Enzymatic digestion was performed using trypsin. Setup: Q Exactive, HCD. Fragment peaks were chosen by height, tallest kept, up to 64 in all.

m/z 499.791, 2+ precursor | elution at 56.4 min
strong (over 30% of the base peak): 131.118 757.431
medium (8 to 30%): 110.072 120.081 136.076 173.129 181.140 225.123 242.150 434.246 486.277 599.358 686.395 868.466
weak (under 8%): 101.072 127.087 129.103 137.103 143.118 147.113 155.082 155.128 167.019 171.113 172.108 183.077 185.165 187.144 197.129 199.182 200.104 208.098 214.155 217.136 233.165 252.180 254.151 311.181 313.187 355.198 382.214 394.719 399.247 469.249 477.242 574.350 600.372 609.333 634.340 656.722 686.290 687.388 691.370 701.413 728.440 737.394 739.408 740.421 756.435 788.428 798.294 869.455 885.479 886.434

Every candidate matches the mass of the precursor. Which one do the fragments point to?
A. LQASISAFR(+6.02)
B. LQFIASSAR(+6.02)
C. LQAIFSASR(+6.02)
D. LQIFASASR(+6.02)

The answer is LQASISAFR(+6.02), option A.

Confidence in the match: 99%
Peak identities: 101.072 is Imm-Q; 120.081 is Imm-F; 172.108 is int QA-CO; 181.140 is y1; 200.104 is int QA; 214.155 is a2; 225.123 is b2-NH3; 242.150 is b2; 311.181 is y2-NH3; 313.187 is b3; 382.214 is b4-H2O; 399.247 is y3; 434.246 is y8-H2O++; 469.249 is y4-NH3; 486.277 is y4; 599.358 is y5; 686.395 is y6; 757.431 is y7; 868.466 is y8-NH3; 885.479 is y8